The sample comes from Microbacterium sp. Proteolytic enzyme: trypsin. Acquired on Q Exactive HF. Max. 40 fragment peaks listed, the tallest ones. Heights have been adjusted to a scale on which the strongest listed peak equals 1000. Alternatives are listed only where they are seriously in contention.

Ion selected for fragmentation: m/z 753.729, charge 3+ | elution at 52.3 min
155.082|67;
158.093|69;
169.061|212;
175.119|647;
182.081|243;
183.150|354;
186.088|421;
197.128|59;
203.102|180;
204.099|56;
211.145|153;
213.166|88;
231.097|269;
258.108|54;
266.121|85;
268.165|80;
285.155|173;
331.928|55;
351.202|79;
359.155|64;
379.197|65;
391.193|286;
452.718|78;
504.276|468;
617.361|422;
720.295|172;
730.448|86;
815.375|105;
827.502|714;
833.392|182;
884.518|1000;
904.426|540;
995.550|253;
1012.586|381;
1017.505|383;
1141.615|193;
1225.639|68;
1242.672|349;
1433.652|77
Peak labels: 175.119: y1, 391.193: y3, 504.276: y4, 617.361: y5, 730.448: y6, 827.502: y7, 884.518: y8, 1012.586: y9, 1141.615: y10, 1242.672: y11, 266.121: b3, 720.295: b7, 833.392: b8, 904.426: b9, 452.718: b9++, 1017.505: b10, 158.093: y1-NH3, 995.550: y9-NH3, 1225.639: y11-NH3, 815.375: b8-H2O, 155.082: int. GP, 183.150: int. PI-CO, 186.088: int. QG, 203.102: int. TE-CO, 211.145: int. PI, 231.097: int. TE, 258.108: int. EQ, 268.165: int. GPI, 359.155: int. TEQ
Peptide matches:
* GAHSEHTIAITEQGPIILTDR [99%]
Modifications: none; Molecular formula: C97H159N29O33; Monoisotopic mass: 2258.1655 Da; Bond coverage: 14 of 20